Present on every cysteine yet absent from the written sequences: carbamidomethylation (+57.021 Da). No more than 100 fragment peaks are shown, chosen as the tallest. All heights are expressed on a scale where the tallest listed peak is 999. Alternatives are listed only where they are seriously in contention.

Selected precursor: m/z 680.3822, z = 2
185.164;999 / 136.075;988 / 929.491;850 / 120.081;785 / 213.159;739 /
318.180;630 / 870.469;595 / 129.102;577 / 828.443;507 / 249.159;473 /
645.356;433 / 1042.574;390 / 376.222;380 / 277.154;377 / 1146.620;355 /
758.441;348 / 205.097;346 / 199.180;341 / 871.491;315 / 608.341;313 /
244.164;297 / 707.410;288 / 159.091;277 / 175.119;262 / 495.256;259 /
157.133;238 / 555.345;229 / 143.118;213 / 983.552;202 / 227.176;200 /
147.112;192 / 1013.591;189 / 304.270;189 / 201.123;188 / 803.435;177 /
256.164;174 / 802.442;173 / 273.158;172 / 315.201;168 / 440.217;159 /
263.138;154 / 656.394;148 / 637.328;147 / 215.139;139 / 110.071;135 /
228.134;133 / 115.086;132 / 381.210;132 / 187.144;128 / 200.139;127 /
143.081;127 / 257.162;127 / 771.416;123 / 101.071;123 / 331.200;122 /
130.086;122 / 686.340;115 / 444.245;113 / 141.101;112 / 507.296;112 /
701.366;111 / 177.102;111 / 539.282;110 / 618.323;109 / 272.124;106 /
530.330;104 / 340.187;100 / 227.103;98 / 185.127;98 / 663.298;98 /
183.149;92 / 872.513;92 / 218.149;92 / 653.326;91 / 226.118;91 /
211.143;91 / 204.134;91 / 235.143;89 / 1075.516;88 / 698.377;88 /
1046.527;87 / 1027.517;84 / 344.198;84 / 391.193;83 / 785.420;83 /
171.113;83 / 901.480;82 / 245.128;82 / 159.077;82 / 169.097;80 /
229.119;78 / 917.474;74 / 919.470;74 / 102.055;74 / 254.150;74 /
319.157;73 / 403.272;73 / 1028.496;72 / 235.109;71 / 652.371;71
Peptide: FGLLTGDVLEAPK - high
PTMs: none; Chemical formula: C63H102N14O19; Calculated monoisotopic mass: 1358.7446 Da; Matched intensity: 28%; Protein: XPG N-terminal domain-containing protein (TGGT1_212250, S7UVX9); Location: 535-547; Taxon: Toxoplasma gondii; Observed mass: 1358.750 Da; Stretches of unproven order: F1-G2
What each peak is:
Imm-E	102.055
Imm-F	120.081
y1-H2O	129.102
y1-NH3	130.086
y1	147.112
a2	177.102
b2	205.097
y2	244.164
GDV internal	272.124
y3	315.201
b3	318.180
y4	444.245
y6	656.394
y7	771.416
b8-H2O	785.420
b8	803.435
y8	828.443
y9	929.491
y10	1042.574

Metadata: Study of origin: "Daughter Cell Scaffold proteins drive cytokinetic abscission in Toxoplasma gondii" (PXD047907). Organism: Toxoplasma gondii GT1. Experimental condition: material: tachyzoites. Digestion enzyme: trypsin. The spectra were recorded on Q Exactive.